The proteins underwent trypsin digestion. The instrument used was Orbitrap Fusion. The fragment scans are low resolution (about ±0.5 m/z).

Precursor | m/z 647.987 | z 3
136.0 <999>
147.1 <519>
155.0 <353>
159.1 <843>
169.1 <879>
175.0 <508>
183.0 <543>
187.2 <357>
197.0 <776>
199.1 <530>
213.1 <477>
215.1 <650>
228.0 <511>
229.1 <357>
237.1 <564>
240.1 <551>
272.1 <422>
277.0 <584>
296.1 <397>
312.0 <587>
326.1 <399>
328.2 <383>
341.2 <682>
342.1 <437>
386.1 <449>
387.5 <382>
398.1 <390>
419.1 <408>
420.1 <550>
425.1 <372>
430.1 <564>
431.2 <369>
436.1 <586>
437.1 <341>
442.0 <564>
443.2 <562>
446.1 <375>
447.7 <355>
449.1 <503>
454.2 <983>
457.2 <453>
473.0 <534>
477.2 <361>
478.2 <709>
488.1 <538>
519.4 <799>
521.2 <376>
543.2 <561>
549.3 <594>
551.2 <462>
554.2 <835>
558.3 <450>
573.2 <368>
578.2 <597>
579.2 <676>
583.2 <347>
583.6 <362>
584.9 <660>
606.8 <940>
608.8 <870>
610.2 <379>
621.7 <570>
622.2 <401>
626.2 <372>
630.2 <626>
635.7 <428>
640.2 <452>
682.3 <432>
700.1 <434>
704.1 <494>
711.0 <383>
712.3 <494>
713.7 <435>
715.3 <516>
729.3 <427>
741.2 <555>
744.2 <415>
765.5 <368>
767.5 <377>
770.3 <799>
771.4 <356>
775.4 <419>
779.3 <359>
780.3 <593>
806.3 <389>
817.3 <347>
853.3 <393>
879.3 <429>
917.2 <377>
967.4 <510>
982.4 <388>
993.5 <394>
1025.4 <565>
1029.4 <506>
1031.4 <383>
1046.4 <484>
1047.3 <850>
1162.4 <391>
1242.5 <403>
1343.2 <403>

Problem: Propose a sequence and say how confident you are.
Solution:
1. GTVTIIDPVEM[Oxidation]SYTNSAK (prob. 99%)

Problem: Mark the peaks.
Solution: {"immonium Y": 136.0, "y1": 147.1, "b2": 159.1, "y4": 419.1, "y10++": 573.2, "y11++": 621.7, "b12++": 630.2, "y7": 770.3, "y7 isotope": 771.4, "y8": 917.2, "b10": 1025.4, "y9": 1046.4, "y11": 1242.5}

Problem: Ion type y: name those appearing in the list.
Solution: y1, y4, y7, y8, y9, y10 and y11.

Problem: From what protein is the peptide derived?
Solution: Cyanophycinase (Tery_1964, Q113V8), residues 232 to 249.